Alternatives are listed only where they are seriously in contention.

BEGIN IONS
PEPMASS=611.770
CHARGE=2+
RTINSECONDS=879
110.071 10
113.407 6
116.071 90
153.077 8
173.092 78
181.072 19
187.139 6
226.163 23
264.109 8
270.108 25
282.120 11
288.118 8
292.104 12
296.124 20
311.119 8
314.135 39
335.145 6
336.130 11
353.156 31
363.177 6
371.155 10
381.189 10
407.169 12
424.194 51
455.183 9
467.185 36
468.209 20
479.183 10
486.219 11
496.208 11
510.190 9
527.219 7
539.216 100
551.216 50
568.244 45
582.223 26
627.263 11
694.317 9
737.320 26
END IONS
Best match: [Carbamyl]-HTAAPTDPTDGP (90%)
Modifications: carbamylation on the N-terminus
Explained intensity: 54%
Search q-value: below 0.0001
Observed mass: 1221.525 Da
Peak labels: 110.071 -> imm. H, 116.071 -> y(1), 153.077 -> a(1), 173.092 -> y(2), 181.072 -> b(1), 264.109 -> b(2)-H2O, 270.108 -> y(3)-H2O, 282.120 -> b(2), 288.118 -> y(3), 296.124 -> int(PTD-H2O), 314.135 -> int(PTD), 335.145 -> b(3)-H2O, 353.156 -> b(3), 371.155 -> y(4)-H2O, 424.194 -> b(4), 468.209 -> b(9)++, 486.219 -> y(5), 627.263 -> int(PTDPTD), 737.320 -> b(7)

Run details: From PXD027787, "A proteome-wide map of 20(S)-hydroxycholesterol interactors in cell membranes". The sample was prepared from Mus musculus. The sample: strain: NIH3T3; material: cell lysate; extract: biotinylated 20(S)-hydroxycholesterol probe pulldown. Proteolysis was carried out with trypsin. Fragmentation by HCD.